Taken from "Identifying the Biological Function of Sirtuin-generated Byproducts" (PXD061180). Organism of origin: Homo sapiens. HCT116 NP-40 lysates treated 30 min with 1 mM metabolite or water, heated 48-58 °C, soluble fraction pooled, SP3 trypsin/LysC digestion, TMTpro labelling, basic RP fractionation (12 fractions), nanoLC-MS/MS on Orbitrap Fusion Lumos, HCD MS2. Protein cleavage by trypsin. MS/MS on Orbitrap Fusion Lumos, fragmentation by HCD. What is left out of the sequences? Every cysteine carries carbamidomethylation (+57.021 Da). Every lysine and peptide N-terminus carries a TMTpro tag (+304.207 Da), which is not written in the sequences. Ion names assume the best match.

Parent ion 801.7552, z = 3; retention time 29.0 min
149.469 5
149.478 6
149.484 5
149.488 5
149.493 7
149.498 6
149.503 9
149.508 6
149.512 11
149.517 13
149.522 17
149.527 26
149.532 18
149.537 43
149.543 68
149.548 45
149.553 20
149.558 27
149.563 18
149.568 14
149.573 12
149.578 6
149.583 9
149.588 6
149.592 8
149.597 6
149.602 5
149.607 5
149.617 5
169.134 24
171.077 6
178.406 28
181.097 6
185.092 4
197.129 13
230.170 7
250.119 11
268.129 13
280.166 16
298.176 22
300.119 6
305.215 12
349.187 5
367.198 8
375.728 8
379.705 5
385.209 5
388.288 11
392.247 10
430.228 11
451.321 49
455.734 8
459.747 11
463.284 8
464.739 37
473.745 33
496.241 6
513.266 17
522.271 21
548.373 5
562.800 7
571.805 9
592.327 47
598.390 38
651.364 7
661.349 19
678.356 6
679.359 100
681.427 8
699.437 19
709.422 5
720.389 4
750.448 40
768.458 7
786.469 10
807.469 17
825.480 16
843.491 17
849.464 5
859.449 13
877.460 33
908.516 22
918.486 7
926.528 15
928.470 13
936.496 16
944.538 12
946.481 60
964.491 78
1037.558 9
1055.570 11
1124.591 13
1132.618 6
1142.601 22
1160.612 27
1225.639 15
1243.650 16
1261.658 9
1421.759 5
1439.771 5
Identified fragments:
m/z 679.36: b4
m/z 946.48: b7
m/z 451.32: y1
m/z 592.33: b3
m/z 598.39: y2
m/z 877.46: b6
m/z 1160.61: y8
m/z 1142.60: b9
m/z 298.18: int(PVT)
m/z 661.35: b4-H2O
m/z 699.44: y3
m/z 843.49: y5
m/z 825.48: y5-H2O
m/z 1243.65: b10
m/z 280.17: int(PVT-H2O)
m/z 1225.64: b10-H2O
m/z 926.53: y6-H2O
m/z 268.13: int(PTS[Dehydrated])
m/z 1124.59: b9-H2O
m/z 928.47: b7-H2O
m/z 859.45: b6-H2O
m/z 944.54: y6
m/z 305.22: whole tag
m/z 1055.57: y7-H2O
m/z 250.12: int(PTS[Dehydrated]-H2O)
m/z 786.47: y4
m/z 392.25: b1
m/z 571.81: y8-H2O^2
m/z 1261.66: y9
m/z 367.20: int(TS[Dehydrated]PV)
m/z 463.28: b2
m/z 681.43: y3-H2O
m/z 768.46: y4-H2O
m/z 918.49: a7
m/z 651.36: a4
m/z 849.46: a6
m/z 1439.77: y11-H2O
m/z 385.21: int(PVTS)
m/z 720.39: y11-H2O^2
Best candidate: SAESPTS[Dehydrated]PVTSETGSTFK
Certainty: less likely
Also possible: SAESPTSPVTSET[Dehydrated]GSTFK [less likely]; SAESPT[Dehydrated]SPVTSETGSTFK [less likely]; SAESPTSPVTSE[Dehydrated]TGSTFK [less likely]
The peaks do not settle the modification site.